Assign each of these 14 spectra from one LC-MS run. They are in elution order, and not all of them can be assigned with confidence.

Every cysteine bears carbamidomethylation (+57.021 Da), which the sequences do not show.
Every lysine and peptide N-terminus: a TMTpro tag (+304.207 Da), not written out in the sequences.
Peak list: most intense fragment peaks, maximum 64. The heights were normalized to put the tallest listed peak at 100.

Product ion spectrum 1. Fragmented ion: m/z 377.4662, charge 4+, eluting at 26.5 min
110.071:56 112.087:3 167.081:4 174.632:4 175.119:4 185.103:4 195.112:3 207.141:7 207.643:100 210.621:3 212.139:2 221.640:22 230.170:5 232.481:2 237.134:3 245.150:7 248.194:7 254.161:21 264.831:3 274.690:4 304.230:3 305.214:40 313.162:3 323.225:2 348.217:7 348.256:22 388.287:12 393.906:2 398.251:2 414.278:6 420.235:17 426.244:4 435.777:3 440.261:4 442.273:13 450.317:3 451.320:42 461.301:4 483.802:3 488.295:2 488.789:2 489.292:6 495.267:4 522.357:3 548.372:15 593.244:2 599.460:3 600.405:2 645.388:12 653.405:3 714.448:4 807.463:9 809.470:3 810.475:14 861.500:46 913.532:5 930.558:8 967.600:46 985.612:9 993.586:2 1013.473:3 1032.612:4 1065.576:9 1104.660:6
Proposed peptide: HPRPS[Phospho]PK
Conf.: near certain
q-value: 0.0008
Species: Rattus norvegicus
Order not fixed by the main ion series: P2-R3
Assigned peaks:
451.320  y1
548.372  y2
274.690  y2^2+
1065.576  y6
442.273  b1
221.640  b1^2+
348.217  b3^2+
232.481  b3^3+
264.831  b4^3+
714.448  y4-H3PO4
435.777  y5-H3PO4^2+
967.600  y6-H3PO4
861.500  b5-H3PO4
414.278  a1
254.161  int(PR)
110.071  H immonium
112.087  R-NH3 immonium
305.214  tag ion

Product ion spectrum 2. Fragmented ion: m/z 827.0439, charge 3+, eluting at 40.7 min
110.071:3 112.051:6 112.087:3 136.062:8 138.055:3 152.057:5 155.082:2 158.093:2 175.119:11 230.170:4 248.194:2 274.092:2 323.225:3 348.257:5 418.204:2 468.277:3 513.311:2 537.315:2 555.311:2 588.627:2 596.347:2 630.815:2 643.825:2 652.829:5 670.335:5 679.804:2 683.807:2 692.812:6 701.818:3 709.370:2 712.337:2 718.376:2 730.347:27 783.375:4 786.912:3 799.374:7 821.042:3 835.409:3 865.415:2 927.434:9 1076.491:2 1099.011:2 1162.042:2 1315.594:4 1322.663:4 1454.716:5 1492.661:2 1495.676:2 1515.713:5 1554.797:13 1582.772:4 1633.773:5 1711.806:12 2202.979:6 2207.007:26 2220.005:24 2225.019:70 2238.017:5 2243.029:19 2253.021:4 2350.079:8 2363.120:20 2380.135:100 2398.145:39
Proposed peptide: YSDEQLNSGRQS[Phospho]PSQNER
Conf.: very likely
Species: Rattus norvegicus
Order not fixed by the main ion series: L6-R10, P13-Q15, N16-E17
Assigned peaks:
175.119  y1
418.204  y3
730.347  y6
468.277  b1
555.311  b2
670.335  b3
799.374  b4
927.434  b5
1454.716  b10
1582.772  b11
158.093  y1-NH3
712.337  y6-H2O
1711.806  y15-H3PO4
783.375  b11-NH3^2+
2207.007  b17-H3PO4
821.042  p-H2O^3+
112.087  R-NH3 immonium

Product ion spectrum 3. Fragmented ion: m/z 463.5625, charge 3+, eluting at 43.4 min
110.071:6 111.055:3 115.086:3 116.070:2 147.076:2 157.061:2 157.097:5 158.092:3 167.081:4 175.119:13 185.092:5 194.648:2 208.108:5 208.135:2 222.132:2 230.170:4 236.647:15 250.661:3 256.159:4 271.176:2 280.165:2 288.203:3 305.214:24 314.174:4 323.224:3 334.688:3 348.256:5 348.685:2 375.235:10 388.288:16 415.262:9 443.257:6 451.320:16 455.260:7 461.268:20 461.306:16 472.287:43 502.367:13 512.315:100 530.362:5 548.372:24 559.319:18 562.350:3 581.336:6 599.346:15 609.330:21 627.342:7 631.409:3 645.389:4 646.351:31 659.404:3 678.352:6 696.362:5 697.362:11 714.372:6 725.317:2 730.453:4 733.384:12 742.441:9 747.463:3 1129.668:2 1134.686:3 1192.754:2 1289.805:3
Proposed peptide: SS[Phospho]PSSSPSLR
Conf.: likely
Also possible: S[Phospho]SPSSSPSLR [long shot]
Localization is not certain.
Species: Rattus norvegicus
Assigned peaks under the best match:
175.119  y1
288.203  y2
375.235  y3
472.287  y4
236.647  y4^2+
559.319  y5
280.165  y5^2+
646.351  y6
733.384  y7
158.092  y1-NH3
271.176  y2-NH3
455.260  y4-NH3
461.268  b2-H3PO4
725.317  b4-H2O
305.214  tag ion

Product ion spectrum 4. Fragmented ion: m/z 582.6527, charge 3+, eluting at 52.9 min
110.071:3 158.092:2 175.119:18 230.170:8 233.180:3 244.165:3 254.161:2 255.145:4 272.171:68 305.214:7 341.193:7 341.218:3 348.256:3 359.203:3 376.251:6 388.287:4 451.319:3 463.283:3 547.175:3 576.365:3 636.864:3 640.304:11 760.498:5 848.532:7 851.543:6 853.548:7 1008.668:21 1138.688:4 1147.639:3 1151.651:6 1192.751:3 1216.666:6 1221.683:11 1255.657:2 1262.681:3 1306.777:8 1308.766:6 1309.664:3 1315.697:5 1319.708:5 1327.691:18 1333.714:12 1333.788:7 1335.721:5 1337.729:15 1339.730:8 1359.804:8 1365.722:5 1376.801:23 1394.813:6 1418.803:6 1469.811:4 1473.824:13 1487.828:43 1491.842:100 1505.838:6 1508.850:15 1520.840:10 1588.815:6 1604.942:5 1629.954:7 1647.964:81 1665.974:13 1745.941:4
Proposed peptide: ASLKPSDS[Phospho]PR
Conf.: near certain
Species: Rattus norvegicus
Order not fixed by the main ion series: P5-S6, D7-S8
Assigned peaks:
175.119  y1
272.171  y2
376.251  b1
463.283  b2
576.365  b3
1008.668  b4
1192.751  b6
158.092  y1-NH3
254.161  y2-H2O
255.145  y2-NH3
341.193  y3-H3PO4
640.304  y6-H3PO4
636.864  y9-H3PO4^2+
1376.801  b8-H3PO4
348.256  a1
1745.941  p
305.214  tag ion

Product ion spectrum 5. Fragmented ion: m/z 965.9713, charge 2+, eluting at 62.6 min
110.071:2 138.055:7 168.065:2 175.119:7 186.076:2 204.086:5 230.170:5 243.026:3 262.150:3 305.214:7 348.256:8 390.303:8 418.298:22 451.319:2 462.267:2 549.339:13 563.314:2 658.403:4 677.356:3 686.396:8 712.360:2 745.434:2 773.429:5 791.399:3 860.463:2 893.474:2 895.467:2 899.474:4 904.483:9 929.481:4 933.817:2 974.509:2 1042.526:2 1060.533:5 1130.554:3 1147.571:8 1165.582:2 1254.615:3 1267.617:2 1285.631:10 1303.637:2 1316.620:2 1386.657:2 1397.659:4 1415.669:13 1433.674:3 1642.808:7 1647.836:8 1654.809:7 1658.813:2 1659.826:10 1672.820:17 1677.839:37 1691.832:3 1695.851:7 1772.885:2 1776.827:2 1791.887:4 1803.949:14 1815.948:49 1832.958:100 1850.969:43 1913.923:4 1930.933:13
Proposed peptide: LMHSSS[Phospho]LNNTSISR
Conf.: very likely
Order not fixed by the main ion series: S11-I12
Assigned peaks:
175.119  y1
262.150  y2
462.267  y4
563.314  y5
677.356  y6
791.399  y7
904.483  y8
418.298  b1
549.339  b2
686.396  b3
773.429  b4
860.463  b5
1060.533  y10-H3PO4
1147.571  y11-H3PO4
1415.669  y13-H3PO4
929.481  b6-H3PO4
390.303  a1
658.403  a3
745.434  a4
1930.933  p
110.071  H immonium
305.214  tag ion

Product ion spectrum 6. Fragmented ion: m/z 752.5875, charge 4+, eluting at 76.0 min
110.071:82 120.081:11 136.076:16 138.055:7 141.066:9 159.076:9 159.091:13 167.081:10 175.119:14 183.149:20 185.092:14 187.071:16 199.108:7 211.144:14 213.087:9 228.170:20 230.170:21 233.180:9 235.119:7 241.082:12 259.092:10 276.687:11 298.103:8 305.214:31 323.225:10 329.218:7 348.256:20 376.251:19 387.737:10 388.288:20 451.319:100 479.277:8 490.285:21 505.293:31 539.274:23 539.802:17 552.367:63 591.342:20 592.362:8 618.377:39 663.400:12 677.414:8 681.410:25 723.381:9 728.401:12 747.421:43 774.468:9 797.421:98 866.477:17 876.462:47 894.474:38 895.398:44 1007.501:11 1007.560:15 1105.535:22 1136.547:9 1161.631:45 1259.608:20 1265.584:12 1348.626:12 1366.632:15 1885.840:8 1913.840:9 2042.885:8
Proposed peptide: AELEEMEETHPS[Phospho]DEEGEETK
Conf.: very likely
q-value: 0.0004
Order not fixed by the main ion series: H10-E17
Assigned peaks:
451.319  y1
552.367  y2
276.687  y2^2+
681.410  y3
376.251  b1
505.293  b2
618.377  b3
747.421  b4
876.462  b5
1007.501  b6
1136.547  b7
1265.584  b8
1366.632  b9
663.400  y3-H2O
1348.626  b9-H2O
1913.840  b14-H3PO4
2042.885  b15-H3PO4
348.256  a1
159.076  int(EG-CO)
187.071  int(EG)
235.119  int(HP)
241.082  int(EE-H2O)
259.092  int(EE)
110.071  H immonium
305.214  tag ion

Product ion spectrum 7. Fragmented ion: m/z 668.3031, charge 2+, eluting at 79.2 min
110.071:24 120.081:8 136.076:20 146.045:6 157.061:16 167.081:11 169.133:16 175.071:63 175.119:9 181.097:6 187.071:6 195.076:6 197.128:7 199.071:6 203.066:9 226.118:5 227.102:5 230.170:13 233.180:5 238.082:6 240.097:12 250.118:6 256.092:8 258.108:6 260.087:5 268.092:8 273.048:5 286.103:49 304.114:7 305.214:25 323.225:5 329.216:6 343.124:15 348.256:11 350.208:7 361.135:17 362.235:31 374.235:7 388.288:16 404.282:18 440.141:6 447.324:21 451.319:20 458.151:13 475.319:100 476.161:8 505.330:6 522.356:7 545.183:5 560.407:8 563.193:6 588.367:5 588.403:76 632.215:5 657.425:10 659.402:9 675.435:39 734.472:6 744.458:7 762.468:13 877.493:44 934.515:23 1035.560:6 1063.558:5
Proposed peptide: GIISSDGES[Phospho]S
Conf.: likely
Also possible: GIISSDGESS[Phospho] [long shot]
Localization is not certain.
Species: Rattus norvegicus
Assigned peaks under the best match:
273.048  y2
362.235  b1
475.319  b2
588.403  b3
675.435  b4
762.468  b5
877.493  b6
934.515  b7
1063.558  b8
175.071  y2-H3PO4
304.114  y3-H3PO4
361.135  y4-H3PO4
476.161  y5-H3PO4
563.193  y6-H3PO4
657.425  b4-H2O
744.458  b5-H2O
447.324  a2
560.407  a3
734.472  a5
1035.560  a8
187.071  int(GE)
203.066  int(SD)
260.087  int(SDG)
305.214  tag ion

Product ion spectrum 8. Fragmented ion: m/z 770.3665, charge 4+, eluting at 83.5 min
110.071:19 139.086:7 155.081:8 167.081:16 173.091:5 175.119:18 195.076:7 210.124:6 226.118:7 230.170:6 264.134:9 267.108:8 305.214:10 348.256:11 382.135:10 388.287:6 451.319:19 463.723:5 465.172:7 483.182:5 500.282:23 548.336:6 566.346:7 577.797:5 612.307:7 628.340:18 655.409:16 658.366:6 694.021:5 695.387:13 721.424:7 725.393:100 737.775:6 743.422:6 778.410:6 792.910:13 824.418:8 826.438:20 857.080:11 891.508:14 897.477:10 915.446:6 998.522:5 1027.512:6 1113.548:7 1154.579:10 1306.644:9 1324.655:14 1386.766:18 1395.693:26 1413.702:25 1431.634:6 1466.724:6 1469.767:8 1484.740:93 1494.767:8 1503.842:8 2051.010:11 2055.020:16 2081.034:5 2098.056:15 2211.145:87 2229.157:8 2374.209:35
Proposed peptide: SRSQT[Phospho]PLSTAAVS[Phospho]SQDTATPGAPLDR
Conf.: toss-up
Also possible: SRSQT[Phospho]PLSTAAVSS[Phospho]QDTATPGAPLDR [long shot]
Localization is not certain.
Assigned peaks under the best match:
175.119  y1
500.282  y4
628.340  y6
725.393  y7
826.438  y8
897.477  y9
998.522  y10
1113.548  y11
1154.579  b7
577.797  b7^2+
1413.702  b10
1484.740  b11
463.723  b5-H2O^2+
612.307  b8-H2O^2+
1324.655  b9-H2O
1395.693  b10-H2O
658.366  b10-H3PO4^2+
1386.766  b11-H3PO4
1466.724  b11-H2O
743.422  b12-H3PO4^2+
155.081  int(PG)
173.091  int(TA)
226.118  int(PGA)
305.214  tag ion

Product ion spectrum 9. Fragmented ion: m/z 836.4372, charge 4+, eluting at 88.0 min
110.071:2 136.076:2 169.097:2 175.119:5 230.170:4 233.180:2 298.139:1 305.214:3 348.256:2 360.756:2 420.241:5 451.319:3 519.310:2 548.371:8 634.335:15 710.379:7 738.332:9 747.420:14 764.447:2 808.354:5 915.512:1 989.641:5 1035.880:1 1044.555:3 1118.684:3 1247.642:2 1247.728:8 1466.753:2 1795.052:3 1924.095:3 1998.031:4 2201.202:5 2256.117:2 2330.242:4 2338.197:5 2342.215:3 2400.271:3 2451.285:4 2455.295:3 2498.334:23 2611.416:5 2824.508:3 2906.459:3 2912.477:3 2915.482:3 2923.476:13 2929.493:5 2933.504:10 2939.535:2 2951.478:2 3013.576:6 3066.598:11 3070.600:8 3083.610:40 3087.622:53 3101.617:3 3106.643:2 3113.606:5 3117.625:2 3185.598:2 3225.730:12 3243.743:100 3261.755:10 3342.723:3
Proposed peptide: DVDLPAENYEKDEESLS[Phospho]LKR
Conf.: toss-up
Also possible: DVDLPAENYEKDEES[Phospho]LSLKR [toss-up]
Localization is not certain.
Species: Rattus norvegicus
Assigned peaks under the best match:
175.119  y1
360.756  y3^2+
2923.476  y19
420.241  b1
519.310  b2
634.335  b3
747.420  b4
915.512  b6
1044.555  b7
1998.031  b12
2256.117  b14
989.641  y6-H3PO4
1118.684  y7-H3PO4
1247.728  y8-H3PO4
1795.052  y10-H3PO4
1924.095  y11-H3PO4
2201.202  y13-H3PO4
2330.242  y14-H3PO4
2498.334  y16-H3PO4
2611.416  y17-H3PO4
2906.459  y19-NH3
3342.723  p
298.139  int(PAE)
136.076  Y immonium
305.214  tag ion

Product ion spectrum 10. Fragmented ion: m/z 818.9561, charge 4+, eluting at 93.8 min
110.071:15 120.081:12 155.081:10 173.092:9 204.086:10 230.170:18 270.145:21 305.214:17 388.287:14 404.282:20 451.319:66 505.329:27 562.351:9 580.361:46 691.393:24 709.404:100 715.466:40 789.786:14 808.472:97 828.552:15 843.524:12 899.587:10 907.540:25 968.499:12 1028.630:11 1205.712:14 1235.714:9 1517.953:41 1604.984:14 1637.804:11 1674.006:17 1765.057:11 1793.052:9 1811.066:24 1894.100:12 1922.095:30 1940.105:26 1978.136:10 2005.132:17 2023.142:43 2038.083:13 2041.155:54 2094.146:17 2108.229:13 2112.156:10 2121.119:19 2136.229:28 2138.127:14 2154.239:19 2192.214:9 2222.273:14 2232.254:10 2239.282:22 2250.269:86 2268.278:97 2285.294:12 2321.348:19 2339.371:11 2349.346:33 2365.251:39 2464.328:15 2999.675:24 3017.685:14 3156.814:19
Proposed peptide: VTPLLAEGKSS[Phospho]HETLNVVEEK
Conf.: likely
Also possible: VTPLLAEGKS[Phospho]SHETLNVVEEK [long shot]
Localization is not certain.
Species: Rattus norvegicus
Assigned peaks under the best match:
451.319  y1
580.361  y2
709.404  y3
808.472  y4
907.540  y5
1235.714  y8
404.282  b1
505.329  b2
715.466  b4
828.552  b5
899.587  b6
1028.630  b7
1517.953  b9
1604.984  b10
2038.083  b13
562.351  y2-H2O
691.393  y3-H2O
1674.006  b11-H3PO4
1811.066  b12-H3PO4
1940.105  b13-H3PO4
2041.155  b14-H3PO4
2121.119  b14-H2O
2154.239  b15-H3PO4
2268.278  b16-H3PO4
110.071  H immonium
305.214  tag ion

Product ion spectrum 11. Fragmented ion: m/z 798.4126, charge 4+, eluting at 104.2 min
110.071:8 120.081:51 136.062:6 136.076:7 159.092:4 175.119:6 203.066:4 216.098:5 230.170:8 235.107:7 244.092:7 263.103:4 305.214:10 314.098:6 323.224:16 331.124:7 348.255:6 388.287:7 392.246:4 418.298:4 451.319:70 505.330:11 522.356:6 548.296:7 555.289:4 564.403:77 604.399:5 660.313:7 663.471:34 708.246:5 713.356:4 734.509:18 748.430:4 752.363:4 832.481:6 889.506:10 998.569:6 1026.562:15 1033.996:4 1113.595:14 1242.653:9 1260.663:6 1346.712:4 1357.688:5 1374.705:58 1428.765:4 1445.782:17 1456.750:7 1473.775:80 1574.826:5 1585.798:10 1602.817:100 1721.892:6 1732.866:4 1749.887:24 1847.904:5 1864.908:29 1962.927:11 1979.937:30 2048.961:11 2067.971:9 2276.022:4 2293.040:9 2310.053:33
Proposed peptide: SIVNNGHSFNVEFDDSQDFAVLK
Conf.: near certain
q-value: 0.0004
Species: Rattus norvegicus
Order not fixed by the main ion series: Q17-D18
Assigned peaks:
451.319  y1
564.403  y2
663.471  y3
734.509  y4
392.246  b1
505.330  b2
604.399  b3
832.481  b5
889.506  b6
1026.562  b7
1113.595  b8
1260.663  b9
1374.705  b10
1473.775  b11
1602.817  b12
1749.887  b13
1864.908  b14
1979.937  b15
1033.996  b16^2+
2310.053  b18
548.296  b8-H2O^2+
1242.653  b9-H2O
1357.688  b10-NH3
1456.750  b11-NH3
1585.798  b12-NH3
1732.866  b13-NH3
1962.927  b15-NH3
2048.961  b16-H2O
2293.040  b18-NH3
998.569  a7
1346.712  a10
1445.782  a11
1574.826  a12
1721.892  a13
203.066  int(DS)
216.098  int(SQ)
235.107  int(SF)
244.092  int(QD)
263.103  int(FD)
331.124  int(DSQ)
110.071  H immonium
120.081  F immonium
305.214  tag ion

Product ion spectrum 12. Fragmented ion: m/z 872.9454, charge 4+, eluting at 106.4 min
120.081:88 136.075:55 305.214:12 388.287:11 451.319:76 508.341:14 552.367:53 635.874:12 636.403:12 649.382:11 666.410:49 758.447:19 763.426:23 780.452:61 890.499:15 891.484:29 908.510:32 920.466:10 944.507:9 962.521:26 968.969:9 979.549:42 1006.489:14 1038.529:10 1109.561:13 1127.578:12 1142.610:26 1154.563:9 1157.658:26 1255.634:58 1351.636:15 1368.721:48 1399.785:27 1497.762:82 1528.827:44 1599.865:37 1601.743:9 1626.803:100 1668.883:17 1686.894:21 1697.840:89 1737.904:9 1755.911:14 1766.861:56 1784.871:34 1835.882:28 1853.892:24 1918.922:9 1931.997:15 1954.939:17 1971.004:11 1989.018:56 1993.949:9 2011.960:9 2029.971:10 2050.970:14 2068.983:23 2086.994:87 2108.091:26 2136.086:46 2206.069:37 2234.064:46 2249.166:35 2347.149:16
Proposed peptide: RVES[Phospho]ISAQLEEASSTGGFLYAQNNTK
Conf.: likely
Also possible: RVESIS[Phospho]AQLEEASSTGGFLYAQNNTK [long shot]
Localization is not certain.
Species: Rattus norvegicus
Assigned peaks under the best match:
451.319  y1
552.367  y2
666.410  y3
780.452  y4
908.510  y5
979.549  y6
1142.610  y7
1127.578  b7
1255.634  b8
1368.721  b9
1497.762  b10
1626.803  b11
1697.840  b12
1784.871  b13
2029.971  b16
2086.994  b17
2234.064  b18
2347.149  b19
649.382  y3-NH3
763.426  y4-NH3
890.499  y5-H2O
891.484  y5-NH3
962.521  y6-NH3
758.447  b4-H3PO4
1038.529  b6-H2O
1109.561  b7-H2O
1157.658  b8-H3PO4
635.874  b9-H3PO4^2+
1399.785  b10-H3PO4
1528.827  b11-H3PO4
1599.865  b12-H3PO4
1686.894  b13-H3PO4
1766.861  b13-H2O
1853.892  b14-H2O
1954.939  b15-H2O
1931.997  b16-H3PO4
2011.960  b16-H2O
1006.489  b16-H2O^2+
1989.018  b17-H3PO4
2068.983  b17-H2O
2136.086  b18-H3PO4
2249.166  b19-H3PO4
2206.069  a18
120.081  F immonium
136.075  Y immonium
305.214  tag ion

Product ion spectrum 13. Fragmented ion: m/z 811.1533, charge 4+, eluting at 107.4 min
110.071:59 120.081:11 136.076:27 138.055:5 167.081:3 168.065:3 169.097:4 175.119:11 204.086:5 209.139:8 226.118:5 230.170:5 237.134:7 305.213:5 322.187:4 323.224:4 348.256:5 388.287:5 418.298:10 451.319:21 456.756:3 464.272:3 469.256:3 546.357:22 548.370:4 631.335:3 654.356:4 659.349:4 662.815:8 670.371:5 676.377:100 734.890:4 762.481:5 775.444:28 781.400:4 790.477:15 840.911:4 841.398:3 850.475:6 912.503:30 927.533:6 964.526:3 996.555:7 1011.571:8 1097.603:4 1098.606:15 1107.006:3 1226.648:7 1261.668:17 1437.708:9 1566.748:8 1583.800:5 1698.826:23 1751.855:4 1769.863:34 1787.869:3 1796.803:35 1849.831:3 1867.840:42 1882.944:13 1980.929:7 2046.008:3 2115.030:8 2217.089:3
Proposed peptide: LQPFHS[Phospho]TELEDDAIYSVHVPAGLYR
Conf.: likely
Also possible: LQPFHST[Phospho]ELEDDAIYSVHVPAGLYR [long shot]
Localization is not certain.
Species: Rattus norvegicus
Assigned peaks under the best match:
175.119  y1
676.377  y6
775.444  y7
912.503  y8
456.756  y8^2+
1011.571  y9
1098.606  y10
1261.668  y11
631.335  y11^2+
418.298  b1
546.357  b2
790.477  b4
927.533  b5
464.272  b5^2+
662.815  b8^2+
1437.708  b9
1566.748  b10
841.398  b11^2+
1796.803  b12
1867.840  b13
1980.929  b14
659.349  y6-NH3
1787.869  y16-NH3
2217.089  y20-H3PO4
996.555  b6-H3PO4
1097.603  b7-H3PO4
1226.648  b8-H3PO4
670.371  b9-H3PO4^2+
734.890  b10-H3PO4^2+
1583.800  b11-H3PO4
1698.826  b12-H3PO4
1769.863  b13-H3PO4
1849.831  b13-H2O
1882.944  b14-H3PO4
2046.008  b15-H3PO4
1107.006  b16-H2O^2+
762.481  a4
169.097  int(PA)
209.139  int(VH-CO)
226.118  int(QP)
237.134  int(VH)
110.071  H immonium
120.081  F immonium
136.076  Y immonium
305.213  tag ion

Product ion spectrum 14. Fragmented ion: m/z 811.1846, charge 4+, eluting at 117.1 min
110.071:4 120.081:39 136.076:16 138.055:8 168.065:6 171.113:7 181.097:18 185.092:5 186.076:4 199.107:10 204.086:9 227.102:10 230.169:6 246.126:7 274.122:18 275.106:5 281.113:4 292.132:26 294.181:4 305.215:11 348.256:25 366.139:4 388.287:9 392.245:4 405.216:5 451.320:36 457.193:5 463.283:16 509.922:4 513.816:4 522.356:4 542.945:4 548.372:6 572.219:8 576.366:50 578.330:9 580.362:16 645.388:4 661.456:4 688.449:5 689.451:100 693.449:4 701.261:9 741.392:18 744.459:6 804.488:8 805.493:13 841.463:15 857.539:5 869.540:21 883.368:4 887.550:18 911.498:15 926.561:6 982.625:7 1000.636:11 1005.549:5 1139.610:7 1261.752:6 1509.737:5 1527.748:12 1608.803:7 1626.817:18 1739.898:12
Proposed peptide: SALLPTIPETEDEIS[Phospho]PDKVILCL
Conf.: very likely
Also possible: SALLPTIPET[Phospho]EDEISPDKVILCL [long shot]
Localization is not certain.
Species: Rattus norvegicus
Order not fixed by the main ion series: P5-T6, P8-S15, P16-I20, C22-L23
Assigned peaks under the best match:
292.132  y2
405.216  y3
1261.752  y8
392.245  b1
463.283  b2
576.366  b3
689.451  b4
887.550  b6
1000.636  b7
274.122  y2-H2O
869.540  b6-H2O
982.625  b7-H2O
548.372  a3
661.456  a4
457.193  int(PETE)
572.219  int(PETED)
645.388  int(PDK)
701.261  int(PETEDE)
744.459  int(PDKV)
857.539  int(PDKVI)
305.215  tag ion

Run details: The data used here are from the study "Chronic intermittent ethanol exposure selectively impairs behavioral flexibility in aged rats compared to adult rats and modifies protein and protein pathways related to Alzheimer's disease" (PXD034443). Sample source (organism): Rattus norvegicus. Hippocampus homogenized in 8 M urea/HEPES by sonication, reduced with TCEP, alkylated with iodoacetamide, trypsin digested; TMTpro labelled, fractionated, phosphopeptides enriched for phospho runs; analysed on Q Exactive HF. Conditions of this sample: material: hippocampus; time: aged (70 weeks old at start); extract: phosphopeptide enrichment; tmt mix: ethanol gavage and water gavage rats; fraction: 4. For digestion, trypsin was used. Recorded on Q Exactive HF.